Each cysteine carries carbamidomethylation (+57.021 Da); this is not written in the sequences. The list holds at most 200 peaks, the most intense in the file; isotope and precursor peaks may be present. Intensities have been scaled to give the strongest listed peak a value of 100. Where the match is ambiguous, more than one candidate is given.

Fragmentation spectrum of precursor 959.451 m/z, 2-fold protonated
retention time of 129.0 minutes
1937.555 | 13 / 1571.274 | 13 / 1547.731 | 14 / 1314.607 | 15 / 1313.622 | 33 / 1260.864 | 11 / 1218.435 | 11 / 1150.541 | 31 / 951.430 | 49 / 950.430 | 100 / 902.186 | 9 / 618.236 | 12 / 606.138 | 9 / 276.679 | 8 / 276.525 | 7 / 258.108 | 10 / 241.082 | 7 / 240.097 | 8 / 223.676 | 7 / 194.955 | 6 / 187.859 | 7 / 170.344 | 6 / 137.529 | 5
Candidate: QELSFYSIPEFDEWK
Confidence in the match: 90%
PTMs: none; Explained intensity: 65%; Backbone bonds with an ion: 5 of 14; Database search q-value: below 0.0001; Taxon: Mus musculus; Order taken from the database: Q1-E2, S4-F5, S7-I8, P9-K15
Identified fragments:
240.10,b2-H2O
241.08,b2-NH3
258.11,b2
950.43,y7
951.43,y7 isotope
1150.54,y9
1313.62,y10
1547.73,y12

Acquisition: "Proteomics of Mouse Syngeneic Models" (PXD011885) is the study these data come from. Material from Mus musculus was analysed. The sample: strain: MC38; tumor type: colorectal cancer; extract: membrane-enriched fraction. Enzyme: trypsin. Run on Q Exactive, fragmented with HCD.